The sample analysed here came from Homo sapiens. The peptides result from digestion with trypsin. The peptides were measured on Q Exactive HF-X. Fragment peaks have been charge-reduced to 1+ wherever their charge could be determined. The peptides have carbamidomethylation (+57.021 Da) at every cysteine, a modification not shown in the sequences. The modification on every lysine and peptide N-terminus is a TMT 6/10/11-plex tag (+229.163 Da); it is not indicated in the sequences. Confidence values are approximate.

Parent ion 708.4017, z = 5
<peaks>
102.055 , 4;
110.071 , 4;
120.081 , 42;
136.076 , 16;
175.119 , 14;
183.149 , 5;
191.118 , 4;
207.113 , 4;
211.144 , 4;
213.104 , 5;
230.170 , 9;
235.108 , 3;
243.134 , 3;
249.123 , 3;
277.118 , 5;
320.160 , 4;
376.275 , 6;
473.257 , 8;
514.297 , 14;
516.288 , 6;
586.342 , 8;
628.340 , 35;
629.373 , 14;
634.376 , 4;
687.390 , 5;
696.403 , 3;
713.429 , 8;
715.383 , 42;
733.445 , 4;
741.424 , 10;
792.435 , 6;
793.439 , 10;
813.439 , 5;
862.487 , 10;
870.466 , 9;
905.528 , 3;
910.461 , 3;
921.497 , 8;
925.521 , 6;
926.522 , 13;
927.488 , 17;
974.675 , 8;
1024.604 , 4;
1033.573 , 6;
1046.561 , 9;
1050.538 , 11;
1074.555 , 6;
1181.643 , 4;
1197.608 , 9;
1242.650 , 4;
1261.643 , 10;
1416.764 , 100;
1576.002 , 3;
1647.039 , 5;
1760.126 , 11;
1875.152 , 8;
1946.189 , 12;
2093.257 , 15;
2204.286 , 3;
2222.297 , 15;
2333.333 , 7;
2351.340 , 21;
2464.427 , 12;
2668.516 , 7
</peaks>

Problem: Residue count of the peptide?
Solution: Residues: 22.

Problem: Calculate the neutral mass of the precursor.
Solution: 3536.972 Da, i.e. (m/z − 1.00728) × 5.

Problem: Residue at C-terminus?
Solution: Lysine (K)

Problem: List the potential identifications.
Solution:
1) FHNLEGFLEEFADIAKEDQIKK: secure

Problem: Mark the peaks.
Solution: 120.081 (imm. F), 628.340 (b3), 2351.340 (y14), 927.488 (b6), 2222.297 (y13), 2093.257 (y12), 514.297 (b2), 2464.427 (y15), 1946.189 (y11), 1760.126 (y9), 741.424 (b4), 230.170 (intact tag), 870.466 (b5), 1046.561 (a7), 974.675 (y4), 1875.152 (y10), 713.429 (a4), 2333.333 (y14-18), 2668.516 (y17), 1074.555 (b7), 376.275 (y1), 277.118 (EF internal), 1647.039 (y8), 102.055 (imm. E), 110.071 (imm. H), 910.461 (b6-17), 1576.002 (y7), 2204.286 (y13-18), 249.123 (EF-28 internal), 243.134 (LE internal)

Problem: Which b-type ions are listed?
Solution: b2, b3, b4, b5, b6 and b7.

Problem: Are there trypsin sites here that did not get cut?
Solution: Missed after K16 and K21; count 2.

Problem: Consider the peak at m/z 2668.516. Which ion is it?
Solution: m/z: 2668.516 | Ion: y17 | Description: the last 17 residues (GFLEEFADIAKEDQIKK), charge 1+